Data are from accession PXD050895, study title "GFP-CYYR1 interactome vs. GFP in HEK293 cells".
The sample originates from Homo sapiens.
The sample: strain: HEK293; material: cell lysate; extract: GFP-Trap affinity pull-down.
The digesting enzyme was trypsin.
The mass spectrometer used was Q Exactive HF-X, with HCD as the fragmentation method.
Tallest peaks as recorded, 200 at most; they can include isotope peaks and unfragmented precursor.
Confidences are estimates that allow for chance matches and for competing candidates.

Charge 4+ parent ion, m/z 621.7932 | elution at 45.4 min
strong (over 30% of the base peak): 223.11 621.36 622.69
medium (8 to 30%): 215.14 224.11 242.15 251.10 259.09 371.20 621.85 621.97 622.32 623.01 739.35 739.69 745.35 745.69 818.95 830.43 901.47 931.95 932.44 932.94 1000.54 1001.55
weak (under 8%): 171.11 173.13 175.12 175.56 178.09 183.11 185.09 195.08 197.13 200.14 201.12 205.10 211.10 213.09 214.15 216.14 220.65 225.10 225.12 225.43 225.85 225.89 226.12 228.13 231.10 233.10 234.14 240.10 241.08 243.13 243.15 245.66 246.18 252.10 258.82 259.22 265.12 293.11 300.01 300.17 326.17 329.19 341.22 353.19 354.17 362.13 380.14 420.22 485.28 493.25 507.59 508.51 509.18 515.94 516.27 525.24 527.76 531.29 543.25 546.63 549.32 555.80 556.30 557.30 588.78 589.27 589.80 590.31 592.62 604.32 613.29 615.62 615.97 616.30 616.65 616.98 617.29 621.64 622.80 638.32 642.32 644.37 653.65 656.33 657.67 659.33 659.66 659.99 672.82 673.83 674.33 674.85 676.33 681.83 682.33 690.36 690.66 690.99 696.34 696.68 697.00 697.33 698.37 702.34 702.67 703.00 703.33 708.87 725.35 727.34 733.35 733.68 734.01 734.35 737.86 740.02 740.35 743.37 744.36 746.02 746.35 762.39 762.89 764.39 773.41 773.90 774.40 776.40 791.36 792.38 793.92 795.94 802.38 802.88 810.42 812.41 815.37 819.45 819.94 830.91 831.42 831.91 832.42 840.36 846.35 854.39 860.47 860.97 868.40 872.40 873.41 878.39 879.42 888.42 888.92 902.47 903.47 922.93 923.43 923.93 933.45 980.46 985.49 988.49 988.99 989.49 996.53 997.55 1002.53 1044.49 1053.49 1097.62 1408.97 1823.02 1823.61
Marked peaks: 234.14: y2 +SK; 371.20: y3 +H; 543.25: y5 +GD; 642.32: y6 +V; 743.37: y7 +T; 872.40: y8 +E; 985.49: y9 +I; 493.25: y9^2; 708.87: y12^2 +RFK; 773.41: y13^2 +E; 515.94: y13^3; 830.91: y14^2 +D; 888.42: y15^2 +D; 592.62: y15^3; 931.95: y16^2 +S; 988.49: y17^2 +I; 659.33: y17^3; 702.34: y18^3 +E; 745.35: y19^3 +E; 251.10: b2 +SY; 380.14: b3 +E; 509.18: b4 +E; 216.14: y2-18; 353.19: y3-18; 525.24: y5-18; 725.35: y7-18; 854.39: y8-18; 764.39: y13-18^2; 879.42: y15-18^2; 922.93: y16-18^2; 1044.49: y18-17^2; 233.10: b2-18; 362.13: b3-18; 223.11: a2; 617.29: parent-18^4; 173.13: internal-IS-28; 183.11: internal-IS-18; 201.12: internal-IS; 213.09: internal-ET-18; 215.14: internal-EI-28; 225.10: internal-HS; 225.12: internal-EI-18; 231.10: internal-ET; 241.08: internal-EE-18; 243.13: internal-EI; 259.09: internal-EE; 265.12: internal-YE-28; 293.11: internal-YE; 224.11: a2 iso1; 252.10: b2 iso1; 659.66: y17^3 iso1; 659.99: y17^3 iso2; 702.67: y18^3 iso1; 703.00: y18^3 iso2; 703.33: y18^3 iso3; 745.69: y19^3 iso1; 746.02: y19^3 iso2; 746.35: y19^3 iso3; 873.41: y8 iso1; 888.92: y15^2 iso1; 923.43: y16-18^2 iso1; 923.93: y16-18^2 iso2; 932.44: y16^2 iso1; 932.94: y16^2 iso2; 933.45: y16^2 iso3; 988.99: y17^2 iso1
Possible sequences:
#1 SYEEISDDERFKIETVGDHSK (confidence 99%)
Formula: C106H162N28O41 | Monoisotopic mass: 2483.1452 Da | Precursor mass error: -0.6 ppm | Intensity explained: 43% | Bond coverage: 15 of 20 | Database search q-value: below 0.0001 | Protein: Myomesin-2 (MYOM2, P54296) | Position in protein: 946-966 | Taxon: Homo sapiens | Observed mass: 2483.144 Da | Order not fixed by the main ion series: S1-Y2, R10-K12, G17-D18, S20-K21
Likely interfering peptide: LQVAGEITTGPR, charge 2, m/z 621.35; its peaks: 175.12: y1; 242.15: b2; 341.22: b3; 531.29: y5; 644.37: y6; 830.43: y8; 901.47: y9; 1000.54: y10